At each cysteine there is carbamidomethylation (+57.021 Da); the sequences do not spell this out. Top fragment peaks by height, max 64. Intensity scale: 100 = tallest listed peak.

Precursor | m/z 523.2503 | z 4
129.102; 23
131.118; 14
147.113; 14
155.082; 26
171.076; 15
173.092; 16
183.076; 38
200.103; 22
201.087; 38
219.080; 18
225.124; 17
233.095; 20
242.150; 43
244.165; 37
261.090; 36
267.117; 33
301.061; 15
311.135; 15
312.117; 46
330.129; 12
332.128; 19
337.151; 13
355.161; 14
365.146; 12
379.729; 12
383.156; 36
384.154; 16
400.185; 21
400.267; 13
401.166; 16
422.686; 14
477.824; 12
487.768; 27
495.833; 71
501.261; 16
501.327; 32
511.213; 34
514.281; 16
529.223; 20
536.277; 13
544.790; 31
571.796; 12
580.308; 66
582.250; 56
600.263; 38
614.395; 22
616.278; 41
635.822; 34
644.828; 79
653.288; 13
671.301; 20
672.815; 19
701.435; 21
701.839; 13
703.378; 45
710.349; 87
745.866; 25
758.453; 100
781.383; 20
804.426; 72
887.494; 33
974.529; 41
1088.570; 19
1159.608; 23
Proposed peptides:
1. EAEAQAAMEANSEGSLTRPK (prob. 0.99)
Mods: none | Elemental formula: C84H140N26O34S | Explained intensity: 68% | From protein: Complexin-1 (CPLX1, O14810) | Organism: Homo sapiens
Ions assigned:
m/z 129.102: y1-H2O+
m/z 147.113: y1+
m/z 173.092: a2+
m/z 183.076: b2-H2O+
m/z 200.103: internal-AQ
m/z 201.087: b2+
m/z 233.095: internal-ME-CO
m/z 244.165: y2+
m/z 261.090: internal-ME
m/z 312.117: b3-H2O+
m/z 330.129: b3+
m/z 332.128: internal-AME
m/z 379.729: y7++
m/z 383.156: b4-H2O+
m/z 400.185: internal-AEAQ
m/z 400.267: y3+
m/z 401.166: b4+
m/z 487.768: y9++
m/z 511.213: b5-H2O+
m/z 529.223: b5+
m/z 536.277: y10-NH3++
m/z 544.790: y10++
m/z 571.796: y11-NH3++
m/z 580.308: y11++
m/z 582.250: b6-H2O+
m/z 600.263: b6+
m/z 614.395: y5+
m/z 635.822: y12-H2O++
m/z 644.828: y12++
m/z 653.288: b7-H2O+
m/z 671.301: b7+
m/z 701.435: y6+
m/z 701.839: y13-NH3++
m/z 710.349: y13++
m/z 745.866: y14++
m/z 758.453: y7+
m/z 781.383: y15++
m/z 887.494: y8+
m/z 974.529: y9+
m/z 1088.570: y10+
m/z 1159.608: y11+

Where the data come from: The biological material was derived from Homo sapiens. Proteolytic enzyme: trypsin. Acquired with HCD fragmentation.